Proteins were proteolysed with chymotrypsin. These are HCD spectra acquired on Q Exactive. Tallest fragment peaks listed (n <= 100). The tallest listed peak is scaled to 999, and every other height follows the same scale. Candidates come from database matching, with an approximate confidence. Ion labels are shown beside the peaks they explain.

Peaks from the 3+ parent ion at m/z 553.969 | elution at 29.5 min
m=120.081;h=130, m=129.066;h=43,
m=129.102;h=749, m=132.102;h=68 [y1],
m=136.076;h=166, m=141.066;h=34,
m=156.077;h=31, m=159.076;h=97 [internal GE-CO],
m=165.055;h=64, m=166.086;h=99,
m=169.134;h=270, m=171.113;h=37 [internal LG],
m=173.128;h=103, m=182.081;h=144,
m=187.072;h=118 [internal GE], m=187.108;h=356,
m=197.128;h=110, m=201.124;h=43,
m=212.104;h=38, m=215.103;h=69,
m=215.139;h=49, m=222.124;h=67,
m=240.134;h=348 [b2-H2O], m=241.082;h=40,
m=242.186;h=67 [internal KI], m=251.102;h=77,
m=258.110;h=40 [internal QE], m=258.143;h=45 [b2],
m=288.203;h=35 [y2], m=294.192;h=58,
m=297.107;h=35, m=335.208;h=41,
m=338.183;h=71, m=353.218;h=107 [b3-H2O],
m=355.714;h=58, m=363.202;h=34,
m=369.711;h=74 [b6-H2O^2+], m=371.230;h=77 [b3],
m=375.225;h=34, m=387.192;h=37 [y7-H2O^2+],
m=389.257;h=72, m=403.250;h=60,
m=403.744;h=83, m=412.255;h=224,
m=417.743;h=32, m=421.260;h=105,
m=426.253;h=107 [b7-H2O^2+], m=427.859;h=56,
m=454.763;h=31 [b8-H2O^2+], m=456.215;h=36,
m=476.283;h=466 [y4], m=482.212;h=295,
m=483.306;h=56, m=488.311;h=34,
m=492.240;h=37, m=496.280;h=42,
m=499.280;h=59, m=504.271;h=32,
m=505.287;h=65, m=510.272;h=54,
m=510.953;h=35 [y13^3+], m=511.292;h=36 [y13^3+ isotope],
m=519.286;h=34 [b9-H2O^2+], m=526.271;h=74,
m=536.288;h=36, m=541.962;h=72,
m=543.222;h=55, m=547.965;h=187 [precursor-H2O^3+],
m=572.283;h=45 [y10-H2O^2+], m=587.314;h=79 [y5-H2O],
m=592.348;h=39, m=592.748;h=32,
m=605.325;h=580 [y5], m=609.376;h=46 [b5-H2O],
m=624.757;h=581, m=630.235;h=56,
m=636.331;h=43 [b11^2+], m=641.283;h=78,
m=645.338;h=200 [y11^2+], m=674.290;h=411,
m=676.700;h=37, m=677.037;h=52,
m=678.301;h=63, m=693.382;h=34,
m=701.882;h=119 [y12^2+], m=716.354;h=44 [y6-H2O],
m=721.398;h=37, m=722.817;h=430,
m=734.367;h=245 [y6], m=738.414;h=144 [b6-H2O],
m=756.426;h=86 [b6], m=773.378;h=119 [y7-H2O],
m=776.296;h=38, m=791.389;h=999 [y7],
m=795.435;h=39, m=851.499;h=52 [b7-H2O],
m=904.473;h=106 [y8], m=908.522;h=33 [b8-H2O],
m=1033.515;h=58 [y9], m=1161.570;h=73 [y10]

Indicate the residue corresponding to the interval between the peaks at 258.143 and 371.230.
The peaks are 113.087 apart, matching leucine or isoleucine (L/I) with residue mass 113.084.

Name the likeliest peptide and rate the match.
EKIKQELGEESTRL
Match confidence: confident, 99%